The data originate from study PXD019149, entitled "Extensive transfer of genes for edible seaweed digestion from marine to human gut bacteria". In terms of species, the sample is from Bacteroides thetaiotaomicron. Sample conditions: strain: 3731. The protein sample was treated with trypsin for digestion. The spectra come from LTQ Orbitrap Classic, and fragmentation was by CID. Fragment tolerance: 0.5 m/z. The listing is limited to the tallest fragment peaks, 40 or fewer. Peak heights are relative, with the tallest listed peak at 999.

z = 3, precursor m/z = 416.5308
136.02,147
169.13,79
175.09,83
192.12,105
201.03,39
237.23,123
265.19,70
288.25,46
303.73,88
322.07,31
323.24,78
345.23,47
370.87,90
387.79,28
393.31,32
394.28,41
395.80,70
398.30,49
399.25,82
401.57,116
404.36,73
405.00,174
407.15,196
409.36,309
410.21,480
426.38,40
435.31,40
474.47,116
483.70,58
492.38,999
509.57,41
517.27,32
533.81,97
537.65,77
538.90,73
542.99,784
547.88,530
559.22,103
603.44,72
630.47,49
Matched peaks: 175.09 [y1] | 237.23 [a2] | 265.19 [b2] | 288.25 [y2] | 370.87 [y5²⁺] | 387.79 [b6²⁺] | 435.31 [y6²⁺] | 474.47 [y3] | 492.38 [y7²⁺] | 533.81 [y8-H2O²⁺] | 542.99 [y8²⁺] | 603.44 [y4]
Peptide call: YTNEHEWIR
Match confidence: high
Theoretical neutral mass: 1246.5731 Da
Mass error: -2.0 ppm
Matched intensity: 44%
Backbone bonds with an ion: 8 of 8
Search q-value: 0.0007
From protein: Glycine cleavage system H protein (gcvH, Q8A4S8)
Residues whose order the peaks leave open: none